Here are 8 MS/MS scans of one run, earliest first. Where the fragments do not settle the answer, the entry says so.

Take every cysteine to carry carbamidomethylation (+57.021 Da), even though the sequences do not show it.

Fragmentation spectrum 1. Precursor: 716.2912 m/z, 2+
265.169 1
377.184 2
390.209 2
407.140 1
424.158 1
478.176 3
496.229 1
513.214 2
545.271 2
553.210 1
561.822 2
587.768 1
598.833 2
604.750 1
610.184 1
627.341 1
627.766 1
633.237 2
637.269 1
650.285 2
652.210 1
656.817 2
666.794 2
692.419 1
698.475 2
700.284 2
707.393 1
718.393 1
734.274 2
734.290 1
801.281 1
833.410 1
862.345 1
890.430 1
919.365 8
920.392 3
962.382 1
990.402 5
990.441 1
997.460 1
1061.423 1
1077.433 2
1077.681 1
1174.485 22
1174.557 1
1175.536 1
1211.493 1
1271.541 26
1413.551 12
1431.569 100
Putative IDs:
1) CPPSAGQTY[+79.9663]SQR (prob. 99%)
Precursor mass error: +2.0 ppm; Bonds covered: 9 of 11
Fragment assignments:
  1431.569 p
  1271.541 y11
  1174.485 y10
  919.365 y7
  990.402 y8
  513.214 b5
  390.209 y3
  633.237 y4
  1077.433 y9
  627.766 y11-NH3(2+)
  734.290 y5
  862.345 y6

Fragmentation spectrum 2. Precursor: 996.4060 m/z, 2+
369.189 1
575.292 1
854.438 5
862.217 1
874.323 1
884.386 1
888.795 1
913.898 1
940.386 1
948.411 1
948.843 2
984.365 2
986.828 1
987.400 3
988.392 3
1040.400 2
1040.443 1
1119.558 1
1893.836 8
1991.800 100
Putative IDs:
1) RPDHSGGS[+79.9663]PS[+79.9663]PPTSEPAR (prob. 40%)
2) RPDHS[+79.9663]GGSPS[+79.9663]PPTSEPAR (prob. 15%)
The doubt is over which residue is modified.
Fragment assignments, taking the likeliest candidate:
  1991.800 p
  854.438 y8
  987.400 p-H2O(2+)
  1040.400 b10-H3PO4
  874.323 b8
  369.189 b3

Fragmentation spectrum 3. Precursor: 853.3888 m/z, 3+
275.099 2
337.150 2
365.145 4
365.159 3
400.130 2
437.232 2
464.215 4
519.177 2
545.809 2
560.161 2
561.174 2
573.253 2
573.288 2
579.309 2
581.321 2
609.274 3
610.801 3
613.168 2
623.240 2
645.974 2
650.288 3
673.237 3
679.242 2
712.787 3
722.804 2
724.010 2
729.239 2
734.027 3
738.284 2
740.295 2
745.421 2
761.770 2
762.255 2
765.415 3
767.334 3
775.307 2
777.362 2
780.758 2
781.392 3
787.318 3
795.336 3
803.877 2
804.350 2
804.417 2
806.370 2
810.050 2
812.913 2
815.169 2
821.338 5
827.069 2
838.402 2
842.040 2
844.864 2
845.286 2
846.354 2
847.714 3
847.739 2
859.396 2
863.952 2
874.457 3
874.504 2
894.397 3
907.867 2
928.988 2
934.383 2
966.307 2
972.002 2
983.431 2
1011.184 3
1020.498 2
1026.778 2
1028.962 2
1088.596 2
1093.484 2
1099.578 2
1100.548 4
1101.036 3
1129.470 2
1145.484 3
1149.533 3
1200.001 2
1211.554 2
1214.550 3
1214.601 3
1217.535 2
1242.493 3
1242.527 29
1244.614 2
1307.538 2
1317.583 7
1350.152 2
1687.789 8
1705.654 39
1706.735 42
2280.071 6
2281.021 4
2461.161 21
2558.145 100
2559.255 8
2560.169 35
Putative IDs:
1) MEEESQS[+79.9663]QGRDLTLEENQVKK (prob. 70%)
2) MEEES[+79.9663]QSQGRDLTLEENQVKK (prob. 20%)
The doubt is over which residue is modified.
Fragment assignments, taking the likeliest candidate:
  2558.145 p
  2280.071 y19-H2O
  1100.548 y19-H3PO4(2+)
  2281.021 y19-NH3
  847.714 p-NH3(3+)
  1149.533 y19(2+)
  765.415 y13(2+)
  874.457 y7
  679.242 b11(2+)
  745.421 y6
  519.177 b4
  1093.484 b19-H3PO4(2+)
  863.952 y15-H3PO4(2+)
  1020.498 y17(2+)
  1088.596 y9

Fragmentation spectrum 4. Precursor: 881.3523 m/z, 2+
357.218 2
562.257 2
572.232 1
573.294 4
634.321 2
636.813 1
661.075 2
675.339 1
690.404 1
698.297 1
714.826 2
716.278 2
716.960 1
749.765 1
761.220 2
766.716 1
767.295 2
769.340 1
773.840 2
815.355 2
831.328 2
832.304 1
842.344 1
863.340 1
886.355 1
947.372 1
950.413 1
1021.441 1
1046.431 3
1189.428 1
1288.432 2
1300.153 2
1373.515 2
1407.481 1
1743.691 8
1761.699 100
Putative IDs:
1) IDKTDY[+79.9663]MVGSY[+79.9663]GPR (prob. 90%)
Precursor mass error: +1.0 ppm; Bonds covered: 6 of 13
Fragment assignments:
  573.294 b5
  1046.431 b8
  357.218 b3
  767.295 y12(2+)
  815.355 y7
  716.278 y6
  947.372 b7
  1189.428 y9
  572.232 y4

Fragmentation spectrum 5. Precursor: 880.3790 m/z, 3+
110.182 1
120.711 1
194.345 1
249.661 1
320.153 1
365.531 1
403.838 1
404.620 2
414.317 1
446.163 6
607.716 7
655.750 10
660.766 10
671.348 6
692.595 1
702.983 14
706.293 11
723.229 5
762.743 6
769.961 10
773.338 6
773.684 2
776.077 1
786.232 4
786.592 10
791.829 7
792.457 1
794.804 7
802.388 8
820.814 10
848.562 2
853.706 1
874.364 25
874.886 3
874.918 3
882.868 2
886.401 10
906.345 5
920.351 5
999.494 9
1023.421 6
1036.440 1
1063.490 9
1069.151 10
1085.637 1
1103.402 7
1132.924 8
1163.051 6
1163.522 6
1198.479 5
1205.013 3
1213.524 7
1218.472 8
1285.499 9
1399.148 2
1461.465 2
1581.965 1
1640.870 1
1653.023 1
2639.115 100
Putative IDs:
1) NTDY[+79.9663]TELHQQNTDLIY[+79.9663]QTGPK (prob. 50%)
2) NTDY[+79.9663]TELHQQNTDLIYQT[+79.9663]GPK (prob. 30%)
The doubt is over which residue is modified.
Fragment assignments, taking the likeliest candidate:
  2639.115 p
  874.364 p-H2O(3+)
  820.814 b13(2+)
  886.401 y7
  655.750 b10(2+)
  999.494 y8
  773.338 y6
  1198.479 b19(2+)
  786.232 b6-H2O

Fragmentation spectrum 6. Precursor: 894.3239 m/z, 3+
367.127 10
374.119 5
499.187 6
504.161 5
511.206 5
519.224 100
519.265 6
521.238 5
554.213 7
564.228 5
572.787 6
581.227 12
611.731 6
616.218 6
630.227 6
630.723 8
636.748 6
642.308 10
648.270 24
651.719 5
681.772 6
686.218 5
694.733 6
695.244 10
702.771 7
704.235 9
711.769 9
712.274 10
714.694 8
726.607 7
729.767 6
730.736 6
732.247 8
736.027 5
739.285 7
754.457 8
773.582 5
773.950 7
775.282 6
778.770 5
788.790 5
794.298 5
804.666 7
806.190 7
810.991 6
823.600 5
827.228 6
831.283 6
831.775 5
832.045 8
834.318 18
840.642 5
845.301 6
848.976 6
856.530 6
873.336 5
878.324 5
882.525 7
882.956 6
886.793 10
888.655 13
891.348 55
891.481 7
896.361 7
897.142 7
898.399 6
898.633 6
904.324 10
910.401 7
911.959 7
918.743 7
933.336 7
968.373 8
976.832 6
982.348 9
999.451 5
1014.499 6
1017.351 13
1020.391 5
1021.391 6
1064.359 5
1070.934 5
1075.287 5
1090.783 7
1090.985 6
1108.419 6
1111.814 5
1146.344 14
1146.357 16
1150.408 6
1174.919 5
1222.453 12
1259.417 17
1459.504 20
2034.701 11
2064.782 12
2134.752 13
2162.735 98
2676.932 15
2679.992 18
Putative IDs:
1) DHFY[+79.9663]SDDDAIEADSEGDAEPCDK (prob. 95%)
Precursor mass error: +2.5 ppm; Bonds covered: 11 of 22
Fragment assignments:
  519.224 y4
  2162.735 b19
  891.348 y8
  648.270 y5
  1459.504 b12
  834.318 y7
  1259.417 b10
  1146.344 b9
  888.655 p-NH3(3+)
  2134.752 a19
  1017.351 b18(2+)
  1222.453 y11
  886.793 b15-H2O(2+)
  712.274 y13(2+) M+1
  711.769 y13(2+)
  554.213 y10(2+)
  702.771 y13-H2O(2+)
  694.733 b11(2+)
  1021.391 y9 M+1
  827.228 b6-H2O
  831.283 b14(2+)
  611.731 y11(2+)
  778.770 b13-H2O(2+)
  1020.391 y9
  873.336 y8-H2O
  1075.287 b8

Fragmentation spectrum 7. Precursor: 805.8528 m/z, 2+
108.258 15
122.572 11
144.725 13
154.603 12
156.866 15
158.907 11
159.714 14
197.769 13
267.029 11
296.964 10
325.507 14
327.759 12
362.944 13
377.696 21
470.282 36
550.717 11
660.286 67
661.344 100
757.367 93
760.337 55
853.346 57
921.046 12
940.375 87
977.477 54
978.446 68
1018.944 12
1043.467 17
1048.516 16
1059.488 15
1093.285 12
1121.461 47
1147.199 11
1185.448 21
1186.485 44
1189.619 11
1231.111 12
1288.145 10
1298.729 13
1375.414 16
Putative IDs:
1) VDLVDESGY[+79.9663]VSGYK (prob. 35%)
2) VDLVDESGYVSGY[+79.9663]K (prob. 25%)
The doubt is over which residue is modified.
Fragment assignments, taking the likeliest candidate:
  940.375 y8
  853.346 y7

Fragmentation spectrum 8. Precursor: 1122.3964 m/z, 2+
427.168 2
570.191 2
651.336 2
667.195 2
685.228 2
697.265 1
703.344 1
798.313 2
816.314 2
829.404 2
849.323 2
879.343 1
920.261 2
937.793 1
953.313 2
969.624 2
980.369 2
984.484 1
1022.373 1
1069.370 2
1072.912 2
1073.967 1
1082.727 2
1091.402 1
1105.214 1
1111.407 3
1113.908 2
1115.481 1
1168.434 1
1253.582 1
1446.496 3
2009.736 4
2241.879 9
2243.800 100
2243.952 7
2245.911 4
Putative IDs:
1) SM[+15.9949]GYDDLDYGMMSDY[+79.9663]GTAR (prob. 70%)
2) SM[+15.9949]GYDDLDYGMMSDYGT[+79.9663]AR (prob. 15%)
3) SM[+15.9949]GYDDLDYGMMS[+79.9663]DYGTAR (prob. 5%)
The doubt is over which residue is modified.
Fragment assignments, taking the likeliest candidate:
  2009.736 y17
  1446.496 y12
  1111.407 y9
  849.323 y7
  570.191 b5
  980.369 y8
  798.313 b7
  1113.908 p-NH3(2+)
  667.195 b6-H2O
  685.228 b6
  1168.434 y10

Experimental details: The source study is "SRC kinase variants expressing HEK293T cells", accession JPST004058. Organism of origin: Homo sapiens. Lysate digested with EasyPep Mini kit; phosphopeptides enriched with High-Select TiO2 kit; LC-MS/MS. The enzyme used for digestion was trypsin.